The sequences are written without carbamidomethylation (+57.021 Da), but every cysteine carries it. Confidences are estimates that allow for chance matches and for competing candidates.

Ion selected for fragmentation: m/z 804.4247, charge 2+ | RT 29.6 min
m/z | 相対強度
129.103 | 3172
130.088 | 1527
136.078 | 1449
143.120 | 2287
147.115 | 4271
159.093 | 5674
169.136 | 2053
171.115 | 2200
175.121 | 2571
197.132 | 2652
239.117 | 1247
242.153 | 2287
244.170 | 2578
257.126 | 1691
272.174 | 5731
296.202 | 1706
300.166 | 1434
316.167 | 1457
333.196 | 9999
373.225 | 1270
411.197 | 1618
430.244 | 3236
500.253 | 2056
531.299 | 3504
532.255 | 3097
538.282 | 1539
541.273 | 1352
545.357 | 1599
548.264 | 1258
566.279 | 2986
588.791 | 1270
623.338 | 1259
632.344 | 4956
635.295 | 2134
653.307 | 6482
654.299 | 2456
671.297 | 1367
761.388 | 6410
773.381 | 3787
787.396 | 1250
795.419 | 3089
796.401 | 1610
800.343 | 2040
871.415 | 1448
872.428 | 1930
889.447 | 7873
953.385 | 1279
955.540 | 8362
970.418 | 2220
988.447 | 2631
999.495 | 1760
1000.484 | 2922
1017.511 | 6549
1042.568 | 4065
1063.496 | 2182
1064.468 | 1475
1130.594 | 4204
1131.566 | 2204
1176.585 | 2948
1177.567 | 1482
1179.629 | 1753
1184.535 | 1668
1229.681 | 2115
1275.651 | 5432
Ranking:
  AGAGATHSPPTDLVWK	0.99
Modifications: none
Bonds covered: 8 of 15
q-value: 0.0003
From protein: Prelamin-A/C (LMNA, P02545)
Protein's organism: Homo sapiens
Measured neutral mass: 1606.835 Da
Residues whose order the peaks leave open: A1-G4, A5-T6, P9-D12
Matched peaks: 129.103 (y1-18), 130.088 (y1-17), 147.115 (y1), 159.093 (immonium W), 239.117 (b4-18), 257.126 (b4), 316.167 (y2-17), 333.196 (y2), 411.197 (b6-18), 532.255 (b12(2+)), 538.282 (a7), 545.357 (y4), 548.264 (b7-18), 566.279 (b7), 588.791 (b13(2+)), 635.295 (b8-18), 653.307 (b8), 795.419 (prec-18(2+)), 955.540 (y8), 1042.568 (y9), 1063.496 (b12), 1176.585 (b13), 1179.629 (y10), 1275.651 (b14)

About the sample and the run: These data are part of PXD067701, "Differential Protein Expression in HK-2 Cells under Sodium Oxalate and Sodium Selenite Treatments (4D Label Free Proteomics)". Sampled organism(s): Homo sapiens. Sample details: strain: HK-2; material: cells; treatment: sodium oxalate. Proteins were proteolysed with trypsin. Run on Q Exactive, fragmented with HCD.